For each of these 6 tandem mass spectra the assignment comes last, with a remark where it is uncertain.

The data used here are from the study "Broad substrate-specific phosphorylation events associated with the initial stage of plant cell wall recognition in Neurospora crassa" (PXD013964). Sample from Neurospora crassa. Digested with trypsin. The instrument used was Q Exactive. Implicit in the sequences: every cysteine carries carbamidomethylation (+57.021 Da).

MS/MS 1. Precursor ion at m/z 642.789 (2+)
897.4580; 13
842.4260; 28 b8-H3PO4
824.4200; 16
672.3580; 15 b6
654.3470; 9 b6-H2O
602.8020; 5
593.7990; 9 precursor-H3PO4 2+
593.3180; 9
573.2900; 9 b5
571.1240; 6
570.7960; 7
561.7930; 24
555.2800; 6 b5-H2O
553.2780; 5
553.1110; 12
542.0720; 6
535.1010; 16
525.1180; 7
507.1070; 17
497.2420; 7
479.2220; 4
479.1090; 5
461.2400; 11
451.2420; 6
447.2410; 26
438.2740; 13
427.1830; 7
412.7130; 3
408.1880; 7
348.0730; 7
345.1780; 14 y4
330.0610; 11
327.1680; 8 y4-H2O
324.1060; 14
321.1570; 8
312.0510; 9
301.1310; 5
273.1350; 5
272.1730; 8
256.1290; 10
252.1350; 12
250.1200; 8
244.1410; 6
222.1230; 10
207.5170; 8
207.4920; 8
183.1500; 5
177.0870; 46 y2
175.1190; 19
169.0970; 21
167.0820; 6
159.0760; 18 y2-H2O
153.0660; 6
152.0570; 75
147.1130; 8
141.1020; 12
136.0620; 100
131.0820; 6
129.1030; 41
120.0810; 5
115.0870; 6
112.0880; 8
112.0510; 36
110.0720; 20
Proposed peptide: KVEESVS[+79.9663]TPASA
Estimated probability: 0.45
Alternative assignments: KVEESVST[+79.9663]PASA 0.45
The fragments leave the site open.
Species: Neurospora crassa

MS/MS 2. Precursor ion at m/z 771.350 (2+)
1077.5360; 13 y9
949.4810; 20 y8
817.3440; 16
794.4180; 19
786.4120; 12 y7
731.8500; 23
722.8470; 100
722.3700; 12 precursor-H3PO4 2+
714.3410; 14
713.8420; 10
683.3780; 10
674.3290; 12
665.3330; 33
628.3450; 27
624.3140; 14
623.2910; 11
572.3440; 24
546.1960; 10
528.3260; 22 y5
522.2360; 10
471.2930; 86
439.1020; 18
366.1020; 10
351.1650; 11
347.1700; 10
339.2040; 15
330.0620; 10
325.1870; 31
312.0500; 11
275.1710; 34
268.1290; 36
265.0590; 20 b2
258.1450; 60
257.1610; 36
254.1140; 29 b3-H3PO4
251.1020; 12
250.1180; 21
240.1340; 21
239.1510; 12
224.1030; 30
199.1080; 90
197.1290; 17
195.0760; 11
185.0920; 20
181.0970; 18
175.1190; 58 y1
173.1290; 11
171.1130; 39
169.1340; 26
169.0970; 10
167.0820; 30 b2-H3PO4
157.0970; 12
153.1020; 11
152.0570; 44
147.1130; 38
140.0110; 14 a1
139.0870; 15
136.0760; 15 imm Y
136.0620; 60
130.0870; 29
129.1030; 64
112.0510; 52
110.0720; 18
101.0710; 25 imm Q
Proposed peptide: S[+79.9663]PSIQYEEPAGKR
Estimated probability: 0.85
Alternative assignments: SPS[+79.9663]IQYEEPAGKR 0.05
The fragments leave the site open.
Formula: C63H101N18O25P
Calculated mass: 1540.6923 Da
Species: Neurospora crassa

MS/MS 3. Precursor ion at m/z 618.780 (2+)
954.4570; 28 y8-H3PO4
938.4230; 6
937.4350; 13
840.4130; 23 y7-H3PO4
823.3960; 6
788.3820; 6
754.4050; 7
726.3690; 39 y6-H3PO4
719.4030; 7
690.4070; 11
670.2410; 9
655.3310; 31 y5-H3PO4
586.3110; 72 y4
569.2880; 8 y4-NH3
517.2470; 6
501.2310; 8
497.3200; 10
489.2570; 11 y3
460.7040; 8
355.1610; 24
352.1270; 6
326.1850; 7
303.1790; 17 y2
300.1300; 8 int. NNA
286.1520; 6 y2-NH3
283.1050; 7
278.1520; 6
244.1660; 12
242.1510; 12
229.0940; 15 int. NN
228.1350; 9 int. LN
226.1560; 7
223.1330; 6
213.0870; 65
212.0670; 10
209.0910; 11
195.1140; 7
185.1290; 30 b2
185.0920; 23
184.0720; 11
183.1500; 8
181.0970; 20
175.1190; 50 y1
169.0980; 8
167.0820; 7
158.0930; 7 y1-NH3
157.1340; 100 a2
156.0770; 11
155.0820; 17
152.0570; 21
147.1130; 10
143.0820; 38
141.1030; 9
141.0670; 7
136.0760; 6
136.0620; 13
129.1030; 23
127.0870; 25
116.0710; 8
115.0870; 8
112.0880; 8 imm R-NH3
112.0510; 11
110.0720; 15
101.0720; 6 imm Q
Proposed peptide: ALNNAS[+79.9663]PWQR
Estimated probability: 0.99
Formula: C50H78N17O18P
Calculated mass: 1235.5448 Da
Species: Neurospora crassa

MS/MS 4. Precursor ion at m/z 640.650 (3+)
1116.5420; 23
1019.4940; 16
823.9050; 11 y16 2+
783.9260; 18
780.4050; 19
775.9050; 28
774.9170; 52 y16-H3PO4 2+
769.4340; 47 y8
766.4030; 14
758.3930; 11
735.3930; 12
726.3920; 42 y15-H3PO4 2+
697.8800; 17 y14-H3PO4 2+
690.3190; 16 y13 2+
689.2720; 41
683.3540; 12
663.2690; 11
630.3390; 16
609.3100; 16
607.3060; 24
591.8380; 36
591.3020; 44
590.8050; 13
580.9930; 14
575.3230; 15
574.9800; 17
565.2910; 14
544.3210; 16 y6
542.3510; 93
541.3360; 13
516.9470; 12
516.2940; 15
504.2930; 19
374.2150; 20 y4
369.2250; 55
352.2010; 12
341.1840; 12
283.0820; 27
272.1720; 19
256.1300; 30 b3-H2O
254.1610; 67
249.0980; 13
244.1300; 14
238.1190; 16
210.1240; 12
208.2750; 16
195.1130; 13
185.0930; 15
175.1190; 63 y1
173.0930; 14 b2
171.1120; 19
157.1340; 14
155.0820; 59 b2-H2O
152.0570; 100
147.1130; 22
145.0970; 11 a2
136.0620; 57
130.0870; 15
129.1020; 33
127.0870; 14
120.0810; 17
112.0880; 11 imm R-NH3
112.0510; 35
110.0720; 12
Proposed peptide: ATTPGLTGRES[+79.9663]PQAVAGAR
Estimated probability: 0.98
Formula: C76H131N26O30P
Calculated mass: 1918.9262 Da
Species: Neurospora crassa

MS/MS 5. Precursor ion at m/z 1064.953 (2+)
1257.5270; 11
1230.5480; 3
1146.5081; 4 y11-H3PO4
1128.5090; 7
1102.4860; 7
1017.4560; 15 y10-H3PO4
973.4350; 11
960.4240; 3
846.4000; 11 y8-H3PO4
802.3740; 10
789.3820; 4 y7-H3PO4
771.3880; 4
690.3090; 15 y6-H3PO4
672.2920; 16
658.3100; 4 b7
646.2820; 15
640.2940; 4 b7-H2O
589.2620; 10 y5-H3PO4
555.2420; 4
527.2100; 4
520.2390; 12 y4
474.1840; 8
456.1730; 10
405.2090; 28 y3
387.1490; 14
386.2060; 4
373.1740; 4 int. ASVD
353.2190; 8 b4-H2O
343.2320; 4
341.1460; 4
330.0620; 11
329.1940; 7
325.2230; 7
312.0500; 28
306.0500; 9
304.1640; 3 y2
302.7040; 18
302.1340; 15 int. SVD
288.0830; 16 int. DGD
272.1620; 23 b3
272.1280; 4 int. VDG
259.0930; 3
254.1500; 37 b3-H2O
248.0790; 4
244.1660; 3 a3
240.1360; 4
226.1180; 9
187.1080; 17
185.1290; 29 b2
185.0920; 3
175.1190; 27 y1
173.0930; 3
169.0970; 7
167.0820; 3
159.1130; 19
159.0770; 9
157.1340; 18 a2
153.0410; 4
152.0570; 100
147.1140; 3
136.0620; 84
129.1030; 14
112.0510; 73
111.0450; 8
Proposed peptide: IASVDGDVQEGNGVTS[+79.9663]DTER
Estimated probability: 0.95
Alternative assignments: IASVDGDVQEGNGVT[+79.9663]SDTER 0.05
The fragments leave the site open.
Formula: C81H134N25O40P
Calculated mass: 2127.8958 Da
Species: Neurospora crassa

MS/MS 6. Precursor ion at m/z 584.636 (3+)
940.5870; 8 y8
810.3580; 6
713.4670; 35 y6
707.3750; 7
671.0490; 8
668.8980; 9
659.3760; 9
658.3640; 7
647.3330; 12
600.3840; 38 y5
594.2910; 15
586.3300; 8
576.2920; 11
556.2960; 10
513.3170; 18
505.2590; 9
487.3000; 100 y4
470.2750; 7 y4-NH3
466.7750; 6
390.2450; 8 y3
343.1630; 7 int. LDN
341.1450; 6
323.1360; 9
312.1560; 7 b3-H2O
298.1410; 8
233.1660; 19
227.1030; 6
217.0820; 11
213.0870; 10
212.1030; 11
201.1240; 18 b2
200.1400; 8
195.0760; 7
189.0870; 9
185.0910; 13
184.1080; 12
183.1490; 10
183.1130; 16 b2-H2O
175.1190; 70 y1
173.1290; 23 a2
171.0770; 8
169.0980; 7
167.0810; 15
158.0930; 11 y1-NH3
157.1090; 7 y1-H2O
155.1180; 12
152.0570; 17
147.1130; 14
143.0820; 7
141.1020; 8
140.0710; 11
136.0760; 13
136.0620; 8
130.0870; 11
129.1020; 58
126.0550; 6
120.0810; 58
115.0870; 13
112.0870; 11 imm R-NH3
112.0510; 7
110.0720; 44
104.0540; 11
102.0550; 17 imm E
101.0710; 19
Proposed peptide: LSESS[+79.9663]LDNLLLPSKR
Estimated probability: 0.60
Alternative assignments: LSES[+79.9663]SLDNLLLPSKR 0.30; LS[+79.9663]ESSLDNLLLPSKR 0.10
The fragments leave the site open.
Species: Neurospora crassa